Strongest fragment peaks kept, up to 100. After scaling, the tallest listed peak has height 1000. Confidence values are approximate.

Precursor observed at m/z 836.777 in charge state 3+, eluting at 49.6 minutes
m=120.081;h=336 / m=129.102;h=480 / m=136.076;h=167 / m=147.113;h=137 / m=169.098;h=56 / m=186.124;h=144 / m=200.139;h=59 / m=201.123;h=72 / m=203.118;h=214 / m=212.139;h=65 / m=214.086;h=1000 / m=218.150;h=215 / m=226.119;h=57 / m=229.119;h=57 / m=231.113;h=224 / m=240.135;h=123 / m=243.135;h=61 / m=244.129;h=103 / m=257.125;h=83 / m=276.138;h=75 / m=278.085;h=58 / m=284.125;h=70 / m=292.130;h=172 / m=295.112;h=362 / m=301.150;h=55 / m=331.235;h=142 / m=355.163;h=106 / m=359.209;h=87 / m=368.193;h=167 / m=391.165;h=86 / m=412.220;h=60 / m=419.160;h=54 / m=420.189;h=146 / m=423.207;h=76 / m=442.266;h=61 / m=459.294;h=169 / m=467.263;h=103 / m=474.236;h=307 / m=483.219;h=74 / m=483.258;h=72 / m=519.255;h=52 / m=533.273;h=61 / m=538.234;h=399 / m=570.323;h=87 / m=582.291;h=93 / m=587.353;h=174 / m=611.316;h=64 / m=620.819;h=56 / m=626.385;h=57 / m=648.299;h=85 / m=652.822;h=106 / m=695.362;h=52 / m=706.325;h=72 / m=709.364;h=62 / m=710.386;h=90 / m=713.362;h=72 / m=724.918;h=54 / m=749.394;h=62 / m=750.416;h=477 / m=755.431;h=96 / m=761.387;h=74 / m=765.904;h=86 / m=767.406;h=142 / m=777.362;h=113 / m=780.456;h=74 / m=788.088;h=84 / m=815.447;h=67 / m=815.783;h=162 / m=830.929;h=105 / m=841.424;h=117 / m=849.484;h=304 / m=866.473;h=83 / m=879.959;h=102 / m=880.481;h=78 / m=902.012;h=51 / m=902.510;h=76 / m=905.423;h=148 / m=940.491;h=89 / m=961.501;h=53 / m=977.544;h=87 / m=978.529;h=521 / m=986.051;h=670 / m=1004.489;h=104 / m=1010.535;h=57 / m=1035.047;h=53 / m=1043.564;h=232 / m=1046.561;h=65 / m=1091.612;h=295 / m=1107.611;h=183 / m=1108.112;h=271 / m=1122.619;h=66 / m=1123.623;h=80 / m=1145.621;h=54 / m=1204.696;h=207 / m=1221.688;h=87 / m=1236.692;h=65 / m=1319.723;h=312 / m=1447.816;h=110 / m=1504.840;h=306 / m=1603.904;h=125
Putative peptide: FM[Oxidation]KDPAAQVGKDLLEVYQQIAK (0.99)
Mods: oxidation on M2
Calculated monoisotopic mass: 2507.3094 Da
Backbone bonds with an ion: 19 of 21
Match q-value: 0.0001
Observed mass: 2507.309 Da
Residues the ladder does not order: F1-M2, P5-A6
Assigned peaks:
986.051: y18++
978.529: y8
129.102: y1-H2O
750.416: y6
538.234: b4
295.112: b2
120.081: immonium F
1319.723: y11
474.236: b4-CH4SO
1504.840: y13
849.484: y7
1091.612: y9
1108.112: y20++ iso1
1043.564: y19++
231.113: b2-CH4SO
218.150: y2
1204.696: y10
1107.611: y20++
587.353: y5
292.130: int(YQ)
459.294: y4
136.076: immonium Y
368.193: int(PAAQ)
815.783: prec-CH4SO+++ iso1
905.423: b8
420.189: int(YQQ)
186.124: int(GK)
331.235: y3
147.113: y1
1603.904: y14
240.135: int(PAA)
841.424: b8-CH4SO
777.362: b7
1447.816: y12
652.822: b12++
355.163: int(DPAA)
1004.489: b9
467.263: int(PAAQV)
244.129: int(KD)
879.959: b16++
940.491: b9-CH4SO
977.544: y18-NH3++
570.323: y5-NH3
359.209: b3-CH4SO
391.165: int(M[Oxidation]KD)
765.904: b14++
257.125: int(QQ)
423.207: b3
902.510: y16++ iso1
276.138: int(M[Oxidation]K)
713.362: b7-CH4SO
201.123: y2-NH3
706.325: b6
284.125: int(DPA)
815.447: prec-CH4SO+++
709.364: b13++
442.266: y4-NH3
243.135: int(LE)
533.273: int(YQQI)
412.220: int(KDPA)
200.139: y2-H2O
229.119: int(DL)
169.098: int(PA)
301.150: int(GKD)
961.501: b17++
1035.047: y19-NH3++
519.255: int(VYQQ)
902.012: y16++

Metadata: Taxon: Prevotella intermedia ATCC 25611 = DSM 20706. Recorded for this sample: strain: ATCC 25611. The protease here was trypsin. Recorded on Orbitrap Fusion Lumos.